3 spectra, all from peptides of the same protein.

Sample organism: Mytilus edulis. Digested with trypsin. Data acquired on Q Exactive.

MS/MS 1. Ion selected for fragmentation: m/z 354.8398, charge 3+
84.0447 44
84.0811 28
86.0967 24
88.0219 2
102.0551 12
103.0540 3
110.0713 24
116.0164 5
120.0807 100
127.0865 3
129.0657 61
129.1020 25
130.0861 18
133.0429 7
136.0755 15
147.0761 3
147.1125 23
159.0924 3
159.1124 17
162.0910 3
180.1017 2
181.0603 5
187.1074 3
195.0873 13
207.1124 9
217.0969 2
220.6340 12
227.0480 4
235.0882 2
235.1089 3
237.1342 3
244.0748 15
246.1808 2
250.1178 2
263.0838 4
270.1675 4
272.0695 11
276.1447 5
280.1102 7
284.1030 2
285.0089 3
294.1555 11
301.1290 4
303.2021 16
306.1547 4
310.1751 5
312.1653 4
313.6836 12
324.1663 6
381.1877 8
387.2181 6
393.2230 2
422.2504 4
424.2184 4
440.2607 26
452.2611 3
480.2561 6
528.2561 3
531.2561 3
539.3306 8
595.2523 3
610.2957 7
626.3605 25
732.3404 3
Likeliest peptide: EC[Carbamidomethyl]FSVHGVK
Estimated confidence: 0.99
Runners-up: none
Fragment ions:
immonium E-H2O	84.04
immonium K-NH3	84.08
a1	102.06
immonium H	110.07
immonium F	120.08
y1-H2O	129.10
y1-NH3	130.09
immonium C(cam)	133.04
y1	147.11
internal-SV-CO	159.11
internal-SV	187.11
internal-HG	195.09
internal-FS-CO	207.11
internal-FS-H2O	217.10
y4++	220.63
internal-FS	235.11
internal-VH	237.13
y2	246.18
y5++	270.17
b2-H2O	272.07
internal-VHG	294.16
y3	303.20
internal-SVH-H2O	306.15
y6++	313.68
internal-SVH	324.17
internal-SVHG	381.19
y7++	387.22
internal-VHGV	393.22
y4-H2O	422.25
y4	440.26
y5	539.33
y6	626.36

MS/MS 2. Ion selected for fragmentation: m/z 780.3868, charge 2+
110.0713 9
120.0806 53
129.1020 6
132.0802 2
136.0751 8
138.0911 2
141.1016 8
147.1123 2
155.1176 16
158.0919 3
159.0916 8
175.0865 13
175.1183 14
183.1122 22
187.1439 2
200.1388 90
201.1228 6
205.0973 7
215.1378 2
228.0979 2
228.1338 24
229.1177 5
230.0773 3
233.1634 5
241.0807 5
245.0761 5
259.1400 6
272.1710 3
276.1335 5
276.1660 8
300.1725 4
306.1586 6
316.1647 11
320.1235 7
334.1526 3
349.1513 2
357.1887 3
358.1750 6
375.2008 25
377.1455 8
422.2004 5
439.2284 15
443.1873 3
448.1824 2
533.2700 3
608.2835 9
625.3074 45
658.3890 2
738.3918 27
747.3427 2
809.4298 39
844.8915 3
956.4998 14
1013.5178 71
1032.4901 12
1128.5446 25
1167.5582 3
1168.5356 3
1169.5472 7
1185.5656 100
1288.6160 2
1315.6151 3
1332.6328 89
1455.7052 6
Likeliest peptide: NLFGDGFAIWYTR
Estimated confidence: 0.99
Runners-up: none
Fragment ions:
immonium F	120.08
immonium Y	136.08
y1-NH3	158.09
immonium W	159.09
y1	175.12
a2	200.14
internal-FG	205.10
b2	228.13
internal-GDG	230.08
y2-NH3	259.14
internal-GFA	276.13
y2	276.17
internal-IW	300.17
internal-FGD	320.12
b3-H2O	357.19
b3-NH3	358.18
b3	375.20
internal-FGDG	377.15
y3-NH3	422.20
y3	439.23
y4-NH3	608.28
y4	625.31
y5	738.39
y6	809.43
y7	956.50
y8	1013.52
y9	1128.54
y10-H2O	1167.56
y10-NH3	1168.54
y10	1185.57
y11-NH3	1315.62
y11	1332.63

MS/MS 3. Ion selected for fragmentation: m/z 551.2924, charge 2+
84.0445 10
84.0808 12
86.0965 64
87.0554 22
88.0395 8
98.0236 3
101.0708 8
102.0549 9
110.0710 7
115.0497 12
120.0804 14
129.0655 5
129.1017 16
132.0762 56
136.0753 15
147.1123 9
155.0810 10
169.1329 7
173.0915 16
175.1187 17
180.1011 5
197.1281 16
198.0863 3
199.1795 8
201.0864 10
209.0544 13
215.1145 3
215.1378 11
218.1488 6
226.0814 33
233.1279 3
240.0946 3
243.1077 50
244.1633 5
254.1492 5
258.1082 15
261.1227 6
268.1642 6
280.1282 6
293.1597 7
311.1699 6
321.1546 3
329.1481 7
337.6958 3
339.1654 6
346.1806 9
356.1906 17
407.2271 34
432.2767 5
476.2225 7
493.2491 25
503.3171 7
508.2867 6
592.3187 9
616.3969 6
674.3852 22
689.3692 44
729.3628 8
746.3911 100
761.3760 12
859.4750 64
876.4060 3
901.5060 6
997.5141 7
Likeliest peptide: NQLGPVFGNR
Estimated confidence: 0.99
Runners-up: none
Fragment ions:
immonium Q-NH3	84.04
immonium L/I	86.10
a1	87.06
immonium Q	101.07
immonium F	120.08
internal-GP	155.08
internal-PV-CO	169.13
y1	175.12
internal-PV	197.13
a2	215.11
b2-NH3	226.08
b2	243.11
internal-GPV	254.15
internal-LGP	268.16
b3-NH3	339.17
y3	346.18
b3	356.19
y4-NH3	476.22
y4	493.25
y5	592.32
y6	689.37
y7-NH3	729.36
y7	746.39
y8	859.48

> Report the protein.
LMAN2 (MEDL_34638, A0A8S3SWR3).

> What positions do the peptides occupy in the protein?
NLFGDGFAIWYTR (106-118), NQLGPVFGNR (121-130), ECFSVHGVK (218-226).

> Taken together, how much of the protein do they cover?
Coverage by residue: 32 of 333 (10%).